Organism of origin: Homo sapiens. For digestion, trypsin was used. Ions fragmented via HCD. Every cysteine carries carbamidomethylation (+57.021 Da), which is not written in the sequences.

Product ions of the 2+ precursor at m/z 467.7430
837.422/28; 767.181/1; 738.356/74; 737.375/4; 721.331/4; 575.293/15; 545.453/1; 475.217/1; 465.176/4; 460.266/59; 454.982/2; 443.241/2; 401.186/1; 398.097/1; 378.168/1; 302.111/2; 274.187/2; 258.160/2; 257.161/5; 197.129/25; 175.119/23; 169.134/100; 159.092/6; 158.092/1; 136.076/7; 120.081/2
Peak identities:
mz,ion
175.119,y1 +R
274.187,y2 +V
460.266,y3 +W
575.293,y4 +N[Deamidated]
738.356,y5 +Y
837.422,y6 +V
197.129,b2 +PV
475.217,b4 +YN[Deamidated]
158.092,y1-NH3
257.161,y2-NH3
443.241,y3-NH3
721.331,y5-NH3
169.134,a2
302.111,N[Deamidated]W internal
378.168,VYN[Deamidated] internal
465.176,YN[Deamidated]W internal
136.076,Imm-Y
159.092,Imm-W
Possible sequences: {"PVYN[Deamidated]WVR": 0.99}
Modifications: deamidation on N4
Monoisotopic mass: 933.4709 Da
Matched intensity: 96%
Protein: V-set and immunoglobulin domain-containing protein 2 (VSIG2, Q96IQ7)
Location: 175-181
Protein's organism: Homo sapiens
Order taken from the database: none